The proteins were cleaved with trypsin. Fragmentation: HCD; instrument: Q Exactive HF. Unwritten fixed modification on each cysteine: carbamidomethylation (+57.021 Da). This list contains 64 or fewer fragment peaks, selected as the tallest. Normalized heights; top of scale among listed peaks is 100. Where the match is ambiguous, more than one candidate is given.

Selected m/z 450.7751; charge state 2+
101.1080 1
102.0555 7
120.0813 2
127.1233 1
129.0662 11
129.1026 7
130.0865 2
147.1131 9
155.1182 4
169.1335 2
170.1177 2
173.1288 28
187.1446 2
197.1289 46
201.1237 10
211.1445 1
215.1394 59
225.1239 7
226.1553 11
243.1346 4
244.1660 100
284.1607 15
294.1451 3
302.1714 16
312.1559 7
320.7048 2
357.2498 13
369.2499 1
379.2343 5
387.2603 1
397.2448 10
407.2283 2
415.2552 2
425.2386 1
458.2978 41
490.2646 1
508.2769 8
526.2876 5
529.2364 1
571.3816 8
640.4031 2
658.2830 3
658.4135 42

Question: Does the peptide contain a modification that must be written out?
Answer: None to report.

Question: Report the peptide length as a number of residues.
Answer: Peptide length = 8 residues.

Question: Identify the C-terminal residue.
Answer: Residue: lysine (K).

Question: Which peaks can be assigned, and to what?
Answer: y1 at 147.1131; y2 at 244.1660; y3 at 357.2498; y4 at 458.2978; y5 at 571.3816; y6 at 658.4135; b2 at 243.1346; y1-H2O at 129.1026; y1-NH3 at 130.0865; y2-H2O at 226.1553; y6-H2O at 640.4031; y6-H2O^2 at 320.7048; b2-H2O at 225.1239; b3-H2O at 312.1559; b4-H2O at 425.2386; b5-H2O at 526.2876; a1 at 102.0555; a2 at 215.1394; a3 at 302.1714; internal-IS-CO at 173.1288; internal-IS at 201.1237; internal-LP at 211.1445; internal-ISIT at 415.2552; imm(K) at 101.1080

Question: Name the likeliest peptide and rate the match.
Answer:
1) EISITLPK (near certain, 99%)

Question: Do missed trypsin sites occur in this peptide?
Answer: There are none.

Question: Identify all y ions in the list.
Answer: y1, y2, y3, y4, y5 and y6.